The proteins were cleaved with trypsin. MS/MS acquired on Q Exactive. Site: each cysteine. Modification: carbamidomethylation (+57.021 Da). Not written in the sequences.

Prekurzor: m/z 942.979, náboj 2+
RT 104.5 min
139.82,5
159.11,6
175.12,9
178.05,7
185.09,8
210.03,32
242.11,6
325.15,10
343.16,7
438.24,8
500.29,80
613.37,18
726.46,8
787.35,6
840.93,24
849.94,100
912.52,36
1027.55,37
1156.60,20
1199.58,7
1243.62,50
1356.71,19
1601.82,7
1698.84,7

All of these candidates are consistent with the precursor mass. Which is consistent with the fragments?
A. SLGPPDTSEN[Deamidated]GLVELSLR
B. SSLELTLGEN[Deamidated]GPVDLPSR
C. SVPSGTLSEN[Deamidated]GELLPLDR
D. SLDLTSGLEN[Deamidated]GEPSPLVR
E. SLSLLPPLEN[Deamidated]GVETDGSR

Option C, SVPSGTLSEN[Deamidated]GELLPLDR.

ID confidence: 99%
Assigned peaks: 159.11 a(2), 175.12 y(1), 185.09 int. PS, 242.11 int. PSG, 343.16 int. PSGT, 500.29 y(4), 613.37 y(5), 726.46 y(6), 840.93 y(16)-H2O++, 849.94 y(16)++, 912.52 y(8), 1027.55 y(9), 1156.60 y(10), 1243.62 y(11), 1356.71 y(12), 1601.82 y(15), 1698.84 y(16)